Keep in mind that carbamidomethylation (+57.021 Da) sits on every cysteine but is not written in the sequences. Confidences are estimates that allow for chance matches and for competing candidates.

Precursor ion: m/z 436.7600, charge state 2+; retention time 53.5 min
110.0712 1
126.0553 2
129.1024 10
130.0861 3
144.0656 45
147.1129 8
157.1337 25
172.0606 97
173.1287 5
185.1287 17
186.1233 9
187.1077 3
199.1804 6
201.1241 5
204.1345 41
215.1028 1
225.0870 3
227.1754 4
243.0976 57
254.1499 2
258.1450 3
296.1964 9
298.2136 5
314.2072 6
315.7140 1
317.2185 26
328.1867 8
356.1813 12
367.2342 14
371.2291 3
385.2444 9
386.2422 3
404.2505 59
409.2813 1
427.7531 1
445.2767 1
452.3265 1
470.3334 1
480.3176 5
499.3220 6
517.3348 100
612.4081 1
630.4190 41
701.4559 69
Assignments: y1 = 147.1129, y2 = 204.1345, y3 = 317.2185, y4 = 404.2505, y5 = 517.3348, y6 = 630.4190, y6++ = 315.7140, y7 = 701.4559, b1 = 172.0606, b2 = 243.0976, b3 = 356.1813, y1-H2O = 129.1024, y1-NH3 = 130.0861, y2-H2O = 186.1233, y2-NH3 = 187.1077, y4-H2O = 386.2422, y5-H2O = 499.3220, y6-H2O = 612.4081, b2-H2O = 225.0870, a1 = 144.0656, a2 = 215.1028, a3 = 328.1867, precursor-H2O++ = 427.7531, internal AL-CO = 157.1337, internal LS-CO = 173.1287, internal AL = 185.1287, internal LL-CO = 199.1804, internal LS = 201.1241, internal LL = 227.1754, internal SIG = 258.1450, internal LLS-H2O = 296.1964, internal ALL = 298.2136, internal LLS = 314.2072, internal LSIG = 371.2291, internal ALLS = 385.2444
Proposed peptide: [Acetyl]-EALLSIGK
Match probability: 99%
Other contenders: none close
Chemical formula: C39H69N9O13; Theoretical neutral mass: 871.5015 Da; Precursor error: +4.5 ppm; Backbone bonds with an ion: 7 of 7; Residues whose order the peaks leave open: none

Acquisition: Taxon: Homo sapiens. Digestion enzyme: trypsin. The fragmentation method was HCD.